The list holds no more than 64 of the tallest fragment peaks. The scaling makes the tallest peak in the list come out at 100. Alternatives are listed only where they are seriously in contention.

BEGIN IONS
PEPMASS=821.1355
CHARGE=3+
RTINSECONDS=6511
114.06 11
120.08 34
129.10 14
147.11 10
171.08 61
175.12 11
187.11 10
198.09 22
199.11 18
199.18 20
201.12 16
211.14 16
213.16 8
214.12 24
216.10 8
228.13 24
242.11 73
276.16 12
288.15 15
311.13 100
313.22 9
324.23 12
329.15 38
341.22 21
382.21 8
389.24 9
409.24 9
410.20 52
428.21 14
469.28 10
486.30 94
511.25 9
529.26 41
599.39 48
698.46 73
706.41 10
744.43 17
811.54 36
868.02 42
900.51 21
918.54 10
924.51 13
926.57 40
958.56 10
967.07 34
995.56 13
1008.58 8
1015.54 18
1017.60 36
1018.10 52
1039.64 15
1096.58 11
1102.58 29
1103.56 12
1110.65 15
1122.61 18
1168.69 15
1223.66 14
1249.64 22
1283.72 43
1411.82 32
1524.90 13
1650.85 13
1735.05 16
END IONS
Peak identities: 175.12: y1 | 486.30: y4 | 599.39: y5 | 698.46: y6 | 811.54: y7 | 926.57: y8 | 1039.64: y9 | 1168.69: y10 | 1283.72: y11 | 1411.82: y12 | 706.41: y12^2 | 1524.90: y13 | 1735.05: y15 | 868.02: y15^2 | 918.54: y16^2 | 967.07: y17^2 | 1017.60: y18^2 | 1110.65: y20^2 | 114.06: b1 | 171.08: b2 | 242.11: b3 | 329.15: b4 | 428.21: b5 | 529.26: b6 | 1650.85: b16 | 469.28: y4-NH3 | 341.22: y6-NH3^2 | 958.56: y17-NH3^2 | 311.13: b4-H2O | 410.20: b5-H2O | 511.25: b6-H2O | 214.12: a3 | 187.11: internal SV | 198.09: internal GAS-H2O | 199.11: internal TP | 201.12: internal VT | 211.14: internal PL | 213.16: internal IV | 216.10: internal GAS | 288.15: internal SVT | 324.23: internal PLL | 409.24: internal PTPL | 1018.10: y18^2+i
Assignment: (ac)-AGASVTPTPLLKDELDIVIPTIR [almost certain, 99%]
Theoretical neutral mass: 2460.3839 Da
Precursor error: +0.3 ppm
Matched intensity: 79%
Bond coverage: 19 of 22
Protein: Uncharacterized protein (A0A3Q7GMW1)
Residues the ladder does not order: P9-L10, P20-I22
Likely also present: AGVLVGTGMGGLTVFSDGVQNLIEK (3+, m/z 821.43): 147.11: y1 | 228.13: b3 | 276.16: y2 | 744.43: y6 | 900.51: y8 | 1015.54: y9 | 1102.58: y10 | 1249.64: y11

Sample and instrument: Origin (species): Solanum lycopersicum. Proteomes of tomato Micro-Tom wild type and gh3 mutant stamens are compared. Stamens from 10 mm buds were sampled under normal conditions and after 5 days of heat stress. The design tests genotype and heat effects. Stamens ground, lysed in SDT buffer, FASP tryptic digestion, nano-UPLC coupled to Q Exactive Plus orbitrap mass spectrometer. Experimental condition: strain: Micro-Tom; material: stamens from 10 mm floral buds. Proteins were cut into peptides with trypsin.